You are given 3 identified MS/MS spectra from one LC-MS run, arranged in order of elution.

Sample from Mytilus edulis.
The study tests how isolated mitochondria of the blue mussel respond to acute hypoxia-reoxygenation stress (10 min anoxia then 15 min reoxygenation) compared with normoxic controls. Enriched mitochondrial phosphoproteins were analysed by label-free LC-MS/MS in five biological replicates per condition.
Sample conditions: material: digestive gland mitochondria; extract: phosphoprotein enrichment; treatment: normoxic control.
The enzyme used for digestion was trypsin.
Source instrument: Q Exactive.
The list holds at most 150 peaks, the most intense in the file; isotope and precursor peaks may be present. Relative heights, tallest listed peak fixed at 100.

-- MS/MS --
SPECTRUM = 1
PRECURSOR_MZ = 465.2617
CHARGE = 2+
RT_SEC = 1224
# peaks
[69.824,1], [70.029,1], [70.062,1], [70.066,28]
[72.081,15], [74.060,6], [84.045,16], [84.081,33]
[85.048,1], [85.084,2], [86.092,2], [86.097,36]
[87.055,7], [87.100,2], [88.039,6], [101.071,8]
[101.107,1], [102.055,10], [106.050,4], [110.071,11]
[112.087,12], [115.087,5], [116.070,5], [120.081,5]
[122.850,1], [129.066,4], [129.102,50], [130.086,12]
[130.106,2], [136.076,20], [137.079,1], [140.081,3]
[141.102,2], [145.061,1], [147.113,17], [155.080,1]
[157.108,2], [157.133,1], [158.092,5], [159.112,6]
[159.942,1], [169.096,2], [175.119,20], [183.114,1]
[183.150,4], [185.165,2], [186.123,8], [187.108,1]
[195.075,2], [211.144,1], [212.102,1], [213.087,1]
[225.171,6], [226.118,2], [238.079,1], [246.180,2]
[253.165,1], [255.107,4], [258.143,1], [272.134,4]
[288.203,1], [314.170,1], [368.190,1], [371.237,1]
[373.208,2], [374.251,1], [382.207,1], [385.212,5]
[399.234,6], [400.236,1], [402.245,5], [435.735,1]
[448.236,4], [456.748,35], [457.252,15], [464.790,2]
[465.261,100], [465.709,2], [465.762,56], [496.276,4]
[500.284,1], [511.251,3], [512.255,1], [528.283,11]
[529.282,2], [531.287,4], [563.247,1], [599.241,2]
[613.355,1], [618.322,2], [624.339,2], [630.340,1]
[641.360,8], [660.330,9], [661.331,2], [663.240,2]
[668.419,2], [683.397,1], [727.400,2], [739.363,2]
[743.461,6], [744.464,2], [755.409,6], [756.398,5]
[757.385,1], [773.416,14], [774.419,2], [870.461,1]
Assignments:
84.045  immonium E-18
85.048  immonium E-18 isotope
86.097  immonium L/I
87.055  immonium N
87.100  immonium L/I isotope
102.055  immonium E
112.087  immonium R-17
157.108  y1-18
158.092  y1-17
175.119  y1
253.165  b2-17
272.134  y2-17
371.237  a3
382.207  b3-17
399.234  b3
400.236  b3 isotope
402.245  y3
456.748  parent-17(2+)
457.252  parent-17(2+) isotope
465.261  parent(2+)
465.762  parent(2+) isotope
500.284  a4
511.251  b4-17
512.255  b4-17 isotope
528.283  b4
529.282  b4 isotope
531.287  y4
624.339  b5-17
641.360  b5
660.330  y5
661.331  y5 isotope
755.409  b6
756.398  y6-17
773.416  y6
774.419  y6 isotope
Hits: {"RLEEINR": "very strong"}

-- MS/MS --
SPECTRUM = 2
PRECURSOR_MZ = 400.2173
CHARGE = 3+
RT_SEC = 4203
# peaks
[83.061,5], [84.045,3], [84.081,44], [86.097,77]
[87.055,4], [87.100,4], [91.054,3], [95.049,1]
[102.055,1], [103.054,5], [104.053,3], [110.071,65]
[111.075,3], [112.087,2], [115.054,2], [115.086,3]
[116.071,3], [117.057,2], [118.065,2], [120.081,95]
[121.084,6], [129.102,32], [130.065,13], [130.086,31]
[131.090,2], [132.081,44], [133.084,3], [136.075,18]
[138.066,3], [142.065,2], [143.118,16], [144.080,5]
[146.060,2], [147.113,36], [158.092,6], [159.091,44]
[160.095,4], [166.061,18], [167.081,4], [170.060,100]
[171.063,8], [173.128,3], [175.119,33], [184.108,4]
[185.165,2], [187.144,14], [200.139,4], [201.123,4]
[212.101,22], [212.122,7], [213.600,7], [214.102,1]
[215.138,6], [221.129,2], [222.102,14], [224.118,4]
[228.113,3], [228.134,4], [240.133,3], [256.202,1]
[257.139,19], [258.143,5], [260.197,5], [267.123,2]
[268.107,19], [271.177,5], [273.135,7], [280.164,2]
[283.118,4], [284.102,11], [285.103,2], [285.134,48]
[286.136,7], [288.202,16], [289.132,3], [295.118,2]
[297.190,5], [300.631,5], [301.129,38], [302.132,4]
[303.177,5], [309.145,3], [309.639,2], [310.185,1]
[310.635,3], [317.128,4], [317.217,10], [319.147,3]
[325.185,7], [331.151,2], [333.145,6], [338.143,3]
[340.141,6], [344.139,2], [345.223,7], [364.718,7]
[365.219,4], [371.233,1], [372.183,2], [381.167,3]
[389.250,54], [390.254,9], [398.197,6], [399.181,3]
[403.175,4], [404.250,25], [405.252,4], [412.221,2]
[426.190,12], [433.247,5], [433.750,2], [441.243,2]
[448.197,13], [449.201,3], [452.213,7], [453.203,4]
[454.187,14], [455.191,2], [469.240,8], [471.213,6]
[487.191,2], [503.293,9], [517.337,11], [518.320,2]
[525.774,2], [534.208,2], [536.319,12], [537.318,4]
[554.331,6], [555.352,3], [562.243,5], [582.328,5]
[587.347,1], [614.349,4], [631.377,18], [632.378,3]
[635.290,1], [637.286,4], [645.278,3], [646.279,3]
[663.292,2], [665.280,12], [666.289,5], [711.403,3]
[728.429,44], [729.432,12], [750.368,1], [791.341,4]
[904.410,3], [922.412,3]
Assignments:
84.081  immonium K-17
86.097  immonium L/I
87.055  immonium N
87.100  immonium L/I isotope
110.071  immonium H
111.075  immonium H isotope
120.081  immonium F
121.084  immonium F isotope
129.102  y1-18
130.086  y1-17
131.090  y1-17 isotope
147.113  y1
159.091  immonium W
160.095  immonium W isotope
240.133  ISG-18 internal
258.143  ISG internal
260.197  y2
317.217  y3
325.185  PNI internal
333.145  b5-17(2+)
364.718  y7(2+)
365.219  y7(2+) isotope
398.197  b6(2+)
404.250  y4
405.252  y4 isotope
412.221  PNIS internal
433.247  y8(2+)
433.750  y8(2+) isotope
453.203  b3-18
469.240  PNISG internal
471.213  b3
517.337  y5
582.328  PNISGI internal
614.349  y6-17
631.377  y6
632.378  y6 isotope
665.280  b5-17
666.289  b5-17 isotope
711.403  y7-17
728.429  y7
729.432  y7 isotope
922.412  b8-17
Hits: {"WFHPNISGIK": "very strong"}
Protein match: Tyrosine-protein phosphatase non-receptor type (MEDL_4107, A0A8S3PZ24) | Location: 28-37

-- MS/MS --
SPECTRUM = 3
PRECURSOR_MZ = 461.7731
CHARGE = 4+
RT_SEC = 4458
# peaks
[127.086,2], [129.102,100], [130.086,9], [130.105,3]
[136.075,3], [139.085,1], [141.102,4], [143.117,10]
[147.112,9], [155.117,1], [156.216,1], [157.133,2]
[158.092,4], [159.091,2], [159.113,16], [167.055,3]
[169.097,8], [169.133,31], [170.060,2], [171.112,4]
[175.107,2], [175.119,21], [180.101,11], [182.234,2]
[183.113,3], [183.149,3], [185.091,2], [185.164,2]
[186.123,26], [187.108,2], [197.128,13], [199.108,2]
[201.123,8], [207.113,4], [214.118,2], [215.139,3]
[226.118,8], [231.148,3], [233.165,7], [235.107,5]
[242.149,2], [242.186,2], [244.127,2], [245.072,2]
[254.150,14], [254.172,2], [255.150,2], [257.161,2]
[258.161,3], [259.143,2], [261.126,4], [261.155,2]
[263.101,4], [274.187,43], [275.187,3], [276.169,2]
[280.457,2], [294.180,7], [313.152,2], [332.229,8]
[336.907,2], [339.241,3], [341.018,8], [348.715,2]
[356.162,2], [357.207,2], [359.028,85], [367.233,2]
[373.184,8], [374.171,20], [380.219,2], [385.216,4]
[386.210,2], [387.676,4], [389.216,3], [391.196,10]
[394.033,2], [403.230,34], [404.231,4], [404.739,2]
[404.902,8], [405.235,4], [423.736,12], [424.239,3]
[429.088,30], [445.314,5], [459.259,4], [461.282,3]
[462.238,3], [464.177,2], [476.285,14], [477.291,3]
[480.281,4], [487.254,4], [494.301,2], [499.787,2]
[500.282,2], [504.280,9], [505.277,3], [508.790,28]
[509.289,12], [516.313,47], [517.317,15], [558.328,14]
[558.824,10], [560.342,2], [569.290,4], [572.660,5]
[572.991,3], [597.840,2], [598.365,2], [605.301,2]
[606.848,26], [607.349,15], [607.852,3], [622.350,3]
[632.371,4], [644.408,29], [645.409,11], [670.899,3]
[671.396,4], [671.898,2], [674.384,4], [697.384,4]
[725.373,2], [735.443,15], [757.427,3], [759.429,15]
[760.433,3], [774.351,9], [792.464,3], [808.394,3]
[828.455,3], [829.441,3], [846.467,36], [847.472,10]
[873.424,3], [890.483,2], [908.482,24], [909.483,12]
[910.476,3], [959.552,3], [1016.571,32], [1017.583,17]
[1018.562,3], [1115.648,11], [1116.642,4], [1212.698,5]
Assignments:
143.117  GL-28 internal
158.092  y1-17
169.133  PV-28 internal
171.112  GL internal
175.119  y1
183.113  LS-18 internal
197.128  PV internal
201.123  LS internal
235.107  FD-28 internal
242.186  IK internal
244.127  b4-17(2+)
254.150  PVG internal
255.150  PVG internal isotope
257.161  y2-17
258.161  b2-18
259.143  b2-17
263.101  FD internal
274.187  y2
275.187  y2 isotope
276.169  b2
339.241  IKP internal
367.233  PVGL internal
373.184  b3-18
374.171  b3-17
380.219  y6(2+)
385.216  y3-18
391.196  b3
403.230  y3
404.231  y3 isotope
404.902  y11(3+)
405.235  y11(3+) isotope
423.736  y7(2+)
424.239  y7(2+) isotope
476.285  a4
477.291  a4 isotope
480.281  y8(2+)
487.254  b4-17
499.787  y9-18(2+)
500.282  y9-17(2+)
504.280  b4
508.790  y9(2+)
509.289  y9(2+) isotope
516.313  y4
517.317  y4 isotope
558.328  y10(2+)
558.824  y10(2+) isotope
569.290  PVGLSD internal
572.660  y15(3+)
572.991  y15(3+) isotope
597.840  y11-18(2+)
606.848  y11(2+)
607.349  y11(2+) isotope
607.852  y11(2+) 2nd isotope
632.371  b5
644.408  y5
645.409  y5 isotope
670.899  y12(2+)
671.396  y12(2+) isotope
671.898  y12(2+) 2nd isotope
759.429  y6
760.433  y6 isotope
828.455  y7-18
829.441  y7-17
846.467  y7
847.472  y7 isotope
959.552  y8
1016.571  y9
1017.583  y9 isotope
1115.648  y10
1116.642  y10 isotope
1212.698  y11
Hits: {"KFDIKPVGLSDKLEVR": "very strong"}
Protein match: Integrin beta (MEDL_31257, A0A8S3S6M3) | Location: 178-193